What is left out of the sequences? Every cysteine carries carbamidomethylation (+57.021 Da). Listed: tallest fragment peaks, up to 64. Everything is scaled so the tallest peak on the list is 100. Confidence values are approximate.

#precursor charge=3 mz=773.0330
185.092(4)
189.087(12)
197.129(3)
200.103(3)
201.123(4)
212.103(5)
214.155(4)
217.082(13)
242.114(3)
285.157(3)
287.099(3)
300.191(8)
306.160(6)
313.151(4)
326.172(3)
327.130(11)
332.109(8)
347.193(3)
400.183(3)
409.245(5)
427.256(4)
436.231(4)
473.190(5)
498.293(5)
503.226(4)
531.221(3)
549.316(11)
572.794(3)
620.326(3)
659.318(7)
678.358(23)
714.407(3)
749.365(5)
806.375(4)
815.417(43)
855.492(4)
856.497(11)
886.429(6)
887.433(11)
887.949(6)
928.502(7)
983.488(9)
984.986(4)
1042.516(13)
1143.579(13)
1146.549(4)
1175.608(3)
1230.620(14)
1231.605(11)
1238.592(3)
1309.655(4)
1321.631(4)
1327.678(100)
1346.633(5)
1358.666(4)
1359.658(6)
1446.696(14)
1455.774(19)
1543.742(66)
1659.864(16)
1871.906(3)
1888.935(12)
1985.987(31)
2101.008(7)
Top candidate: SEDPNDGFKPSGGTLHELNFR (confident)
Elemental formula: C100H149N29O35; Share of listed intensity explained: 58%; Protein's organism: Saccharomyces cerevisiae; Order not fixed by the main ion series: S1-E2, G7-F8, S11-T14, N19-R21
Explained peaks:
- int PS, 185.092
- a2, 189.087
- int PN, 212.103
- b2, 217.082
- int PSG, 242.114
- int NDG, 287.099
- int DPN, 327.130
- b3, 332.109
- int PSGGT, 400.183
- y3, 436.231
- int PNDGF, 531.221
- y4, 549.316
- int PNDGFK, 659.318
- y5, 678.358
- y6, 815.417
- y16(2+), 887.949
- y7, 928.502
- y18-NH3(2+), 984.986
- y11, 1230.620
- y12-H2O, 1309.655
- y12, 1327.678
- y13, 1455.774
- y15, 1659.864
- y17-NH3, 1871.906
- y17, 1888.935
- y18, 1985.987
- y19, 2101.008

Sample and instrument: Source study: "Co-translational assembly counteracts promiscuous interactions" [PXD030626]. Sample source (organism): Saccharomyces cerevisiae. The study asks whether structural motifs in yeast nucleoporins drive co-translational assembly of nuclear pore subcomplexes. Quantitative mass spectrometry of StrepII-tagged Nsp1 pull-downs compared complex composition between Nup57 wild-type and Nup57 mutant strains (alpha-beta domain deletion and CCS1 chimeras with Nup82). Digested with trypsin. MS instrument: Orbitrap Fusion Lumos. Peaks come from MaxQuant's processed lists, in which most multiply charged fragments are given as 1+.